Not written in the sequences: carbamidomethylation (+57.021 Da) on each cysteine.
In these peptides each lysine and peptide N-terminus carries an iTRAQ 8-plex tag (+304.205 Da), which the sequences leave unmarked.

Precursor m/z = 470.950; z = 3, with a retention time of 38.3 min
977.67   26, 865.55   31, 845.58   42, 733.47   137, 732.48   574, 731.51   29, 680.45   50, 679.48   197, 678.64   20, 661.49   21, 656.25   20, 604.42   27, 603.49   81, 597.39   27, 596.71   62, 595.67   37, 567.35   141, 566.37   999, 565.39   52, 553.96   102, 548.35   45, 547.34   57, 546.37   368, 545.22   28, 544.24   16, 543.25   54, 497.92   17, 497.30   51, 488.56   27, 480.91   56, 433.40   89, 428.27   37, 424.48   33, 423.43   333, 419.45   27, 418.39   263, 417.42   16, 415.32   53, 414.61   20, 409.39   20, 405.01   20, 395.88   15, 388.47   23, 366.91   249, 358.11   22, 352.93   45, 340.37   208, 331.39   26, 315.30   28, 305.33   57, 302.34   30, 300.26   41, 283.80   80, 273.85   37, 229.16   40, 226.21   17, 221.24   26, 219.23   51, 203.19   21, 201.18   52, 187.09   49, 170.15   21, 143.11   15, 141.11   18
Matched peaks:
m/z 566.37: y2
m/z 679.48: y3
m/z 340.37: y3++
m/z 865.55: y5
m/z 497.30: y6++
m/z 418.39: b1
m/z 546.37: b2
m/z 603.49: b3
m/z 732.48: b4
m/z 366.91: b4++
m/z 845.58: b5
m/z 423.43: b5++
m/z 480.91: b6++
m/z 661.49: y3-H2O
m/z 433.40: y5++ or y1-H2O
m/z 419.45: b1 isotope
m/z 547.34: b2 isotope
m/z 567.35: y2 isotope
m/z 604.42: b3 isotope
m/z 680.45: y3 isotope
m/z 733.47: b4 isotope
Proposed peptide: LQGELDK (confidence 99%)
Intensity explained: 73%
Backbone bonds with an ion: 6 of 6
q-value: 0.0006
Order taken from the database: none

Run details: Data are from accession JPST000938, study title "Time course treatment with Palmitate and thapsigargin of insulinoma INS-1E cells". The origin of the sample is Rattus rattus. Recorded for this sample: material: INS-1E insulinoma cells; strain: INS-1E. The sample was digested using trypsin. Instrument = LTQ Orbitrap Velos; fragmentation = CID. Fragments were measured at unit resolution, so match them within 0.5 m/z.